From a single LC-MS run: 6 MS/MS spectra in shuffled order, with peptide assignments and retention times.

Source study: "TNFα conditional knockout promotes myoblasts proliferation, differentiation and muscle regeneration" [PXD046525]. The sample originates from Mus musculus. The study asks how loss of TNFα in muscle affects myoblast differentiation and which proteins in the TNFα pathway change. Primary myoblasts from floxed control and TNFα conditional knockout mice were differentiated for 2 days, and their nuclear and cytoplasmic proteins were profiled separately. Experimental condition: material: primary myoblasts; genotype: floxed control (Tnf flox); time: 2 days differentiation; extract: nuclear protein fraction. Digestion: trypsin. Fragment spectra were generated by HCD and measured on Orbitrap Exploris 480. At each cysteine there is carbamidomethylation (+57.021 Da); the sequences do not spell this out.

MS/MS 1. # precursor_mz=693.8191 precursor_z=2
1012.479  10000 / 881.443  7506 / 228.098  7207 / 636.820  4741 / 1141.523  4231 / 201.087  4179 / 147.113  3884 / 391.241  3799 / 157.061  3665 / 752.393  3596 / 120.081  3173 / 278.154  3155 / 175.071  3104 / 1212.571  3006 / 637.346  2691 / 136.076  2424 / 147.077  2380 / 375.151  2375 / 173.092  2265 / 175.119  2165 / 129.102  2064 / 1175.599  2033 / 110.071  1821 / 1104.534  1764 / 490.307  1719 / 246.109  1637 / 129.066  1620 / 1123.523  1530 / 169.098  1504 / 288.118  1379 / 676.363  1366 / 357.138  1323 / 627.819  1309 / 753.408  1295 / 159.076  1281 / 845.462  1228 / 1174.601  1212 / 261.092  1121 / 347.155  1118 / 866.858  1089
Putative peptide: SSAEMEDFVLMK
Assignment confidence: almost certain
Other possibilities: n/a
Assignments: y1+ = 147.113 | y2+ = 278.154 | y3+ = 391.241 | y4+ = 490.307 | y6+ = 752.393 | y7+ = 881.443 | y8+ = 1012.479 | y9+ = 1141.523 | y10+ = 1212.571 | b2+ = 175.071 | b3+ = 246.109 | b4+ = 375.151 | y1-H2O+ = 129.102 | y9-H2O+ = 1123.523 | b2-H2O+ = 157.061 | b3-H2O+ = 228.098 | b4-H2O+ = 357.138 | a2+ = 147.077 | a4+ = 347.155 | internal SA = 159.076 | internal AE-CO = 173.092 | internal AE = 201.087 | internal EM = 261.092 | internal SAE = 288.118 | immonium F = 120.081
tR = 64.0 min

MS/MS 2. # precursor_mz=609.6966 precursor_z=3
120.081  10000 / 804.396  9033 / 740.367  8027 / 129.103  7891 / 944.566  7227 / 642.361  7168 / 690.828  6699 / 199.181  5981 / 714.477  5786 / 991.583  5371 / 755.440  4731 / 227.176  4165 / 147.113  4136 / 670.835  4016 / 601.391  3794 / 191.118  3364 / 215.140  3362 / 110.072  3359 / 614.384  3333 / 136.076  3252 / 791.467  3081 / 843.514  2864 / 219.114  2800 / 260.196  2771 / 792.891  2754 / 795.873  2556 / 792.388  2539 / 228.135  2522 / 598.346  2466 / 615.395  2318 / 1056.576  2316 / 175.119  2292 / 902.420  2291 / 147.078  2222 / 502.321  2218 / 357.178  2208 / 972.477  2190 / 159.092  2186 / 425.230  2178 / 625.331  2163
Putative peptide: KISNAQLQTELVEILK
Assignment confidence: highly likely
Other possibilities: n/a
Assignments: y1+ = 147.113 | y2+ = 260.196 | y4+ = 502.321 | y5+ = 601.391 | y6+ = 714.477 | y7+ = 843.514 | y8+ = 944.566 | b6+ = 642.361 | b7+ = 755.440 | y1-H2O+ = 129.103 | b6-NH3+ = 625.331
tR = 76.5 min

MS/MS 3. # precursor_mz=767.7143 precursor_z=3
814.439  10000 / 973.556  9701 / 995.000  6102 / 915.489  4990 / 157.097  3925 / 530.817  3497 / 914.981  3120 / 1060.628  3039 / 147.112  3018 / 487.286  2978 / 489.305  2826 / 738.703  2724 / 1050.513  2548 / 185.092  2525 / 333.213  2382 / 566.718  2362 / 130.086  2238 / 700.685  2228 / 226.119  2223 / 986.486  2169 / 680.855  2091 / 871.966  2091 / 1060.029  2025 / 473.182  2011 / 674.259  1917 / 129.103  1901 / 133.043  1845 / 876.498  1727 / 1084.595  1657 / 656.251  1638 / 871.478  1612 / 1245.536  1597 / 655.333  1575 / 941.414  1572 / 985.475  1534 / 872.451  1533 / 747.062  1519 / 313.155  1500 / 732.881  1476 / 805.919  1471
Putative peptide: SPQCSNPGLCVQPHHIGVSVK
Assignment confidence: almost certain
Other possibilities: n/a
Assignments: y1+ = 147.112 | y3+ = 333.213 | y5+ = 489.305 | y8+ = 876.498 | y9+ = 973.556 | y9++ = 487.286 | y12++ = 680.855 | y15++ = 814.439 | y16++ = 871.478 | y17++ = 914.981 | y18++ = 995.000 | y20+++ = 738.703 | b2+ = 185.092 | b3+ = 313.155 | b4+ = 473.182 | b6+ = 674.259 | b9+ = 941.414 | y1-H2O+ = 129.103 | y1-NH3+ = 130.086 | y10-NH3+ = 1084.595 | y15-NH3++ = 805.919 | y18-NH3++ = 986.486 | y19-NH3++ = 1050.513 | b6-H2O+ = 656.251 | a2+ = 157.097 | internal PQ = 226.119 | immonium C(cam) = 133.043 | y17++ isotope = 915.489
tR = 32.2 min

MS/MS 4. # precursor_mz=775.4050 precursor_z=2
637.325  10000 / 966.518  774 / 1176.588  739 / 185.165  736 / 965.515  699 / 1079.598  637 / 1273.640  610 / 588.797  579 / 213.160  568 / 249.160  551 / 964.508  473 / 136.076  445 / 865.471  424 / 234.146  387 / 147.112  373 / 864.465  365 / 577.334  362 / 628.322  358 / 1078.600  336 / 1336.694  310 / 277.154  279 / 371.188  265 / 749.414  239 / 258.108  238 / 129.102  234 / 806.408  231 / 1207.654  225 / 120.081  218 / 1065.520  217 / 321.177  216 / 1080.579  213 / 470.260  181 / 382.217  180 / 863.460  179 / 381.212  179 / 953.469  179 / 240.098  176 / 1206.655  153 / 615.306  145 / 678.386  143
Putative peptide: LYPPDNTPLAFSSK
Assignment confidence: highly likely
Other possibilities: n/a
Assignments: y1+ = 147.112 | y2+ = 234.146 | y3+ = 321.177 | y7+ = 749.414 | y9+ = 964.508 | y11+ = 1176.588 | y11++ = 588.797 | y12+ = 1273.640 | y12++ = 637.325 | b2+ = 277.154 | y1-H2O+ = 129.102 | y12-H2O++ = 628.322 | b10-NH3+ = 1065.520 | a2+ = 249.160 | immonium F = 120.081 | immonium Y = 136.076
Likely co-fragmented peptide: VLEQLTGQTPVFSK [z=2] - b2+ = 213.160 | y3+ = 381.212 | b4+ = 470.260 | y5+ = 577.334 | y8+ = 863.460
tR = 55.9 min

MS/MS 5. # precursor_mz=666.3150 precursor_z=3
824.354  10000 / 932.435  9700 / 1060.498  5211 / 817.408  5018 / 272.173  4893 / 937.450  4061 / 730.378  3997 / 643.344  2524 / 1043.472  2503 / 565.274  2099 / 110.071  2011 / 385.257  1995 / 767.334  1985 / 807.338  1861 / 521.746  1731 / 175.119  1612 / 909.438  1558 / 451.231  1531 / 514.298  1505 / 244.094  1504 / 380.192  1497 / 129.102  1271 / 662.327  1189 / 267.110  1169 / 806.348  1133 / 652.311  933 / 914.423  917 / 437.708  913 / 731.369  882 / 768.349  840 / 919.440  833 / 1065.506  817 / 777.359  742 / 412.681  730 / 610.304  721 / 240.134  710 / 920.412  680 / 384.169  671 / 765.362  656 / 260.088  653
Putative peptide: HEIANSDGLQDSSEELPR
Assignment confidence: almost certain
Other possibilities: n/a
Assignments: y1+ = 175.119 | y2+ = 272.173 | y3+ = 385.257 | y4+ = 514.298 | y5+ = 643.344 | y6+ = 730.378 | y7+ = 817.408 | y8+ = 932.435 | y9+ = 1060.498 | b2+ = 267.110 | b3+ = 380.192 | b4+ = 451.231 | b5+ = 565.274 | b6+ = 652.311 | b7+ = 767.334 | b7++ = 384.169 | b8+ = 824.354 | b8++ = 412.681 | b9+ = 937.450 | b10+ = 1065.506 | y8-H2O+ = 914.423 | y9-NH3+ = 1043.472 | y9-H2O++ = 521.746 | b8-H2O+ = 806.348 | b8-NH3+ = 807.338 | b9-H2O+ = 919.440 | b9-NH3+ = 920.412 | internal QD = 244.094 | internal SDG = 260.088 | immonium H = 110.071
tR = 28.9 min

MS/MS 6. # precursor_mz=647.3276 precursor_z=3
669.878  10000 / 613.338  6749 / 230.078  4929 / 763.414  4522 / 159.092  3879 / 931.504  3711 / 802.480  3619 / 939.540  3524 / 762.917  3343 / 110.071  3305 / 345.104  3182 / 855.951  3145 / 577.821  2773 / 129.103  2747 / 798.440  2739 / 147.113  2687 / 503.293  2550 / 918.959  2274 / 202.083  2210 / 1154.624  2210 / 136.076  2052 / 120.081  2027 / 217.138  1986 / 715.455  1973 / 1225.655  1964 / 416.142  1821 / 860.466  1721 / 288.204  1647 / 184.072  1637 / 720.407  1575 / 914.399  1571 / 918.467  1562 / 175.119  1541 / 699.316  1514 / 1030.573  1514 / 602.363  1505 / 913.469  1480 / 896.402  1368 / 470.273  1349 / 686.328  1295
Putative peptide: NDDAWLASQHSLVSQLR
Assignment confidence: almost certain
Other possibilities: n/a
Assignments: y1+ = 175.119 | y2+ = 288.204 | y4+ = 503.293 | y5+ = 602.363 | y6+ = 715.455 | y7+ = 802.480 | y8+ = 939.540 | y8++ = 470.273 | y10+ = 1154.624 | y10++ = 577.821 | y11+ = 1225.655 | y11++ = 613.338 | y12++ = 669.878 | y13++ = 762.917 | y14++ = 798.440 | y15++ = 855.951 | y16++ = 913.469 | b2+ = 230.078 | b3+ = 345.104 | b4+ = 416.142 | a2+ = 202.083 | immonium H = 110.071 | immonium W = 159.092 | y13++ isotope = 763.414
tR = 59.5 min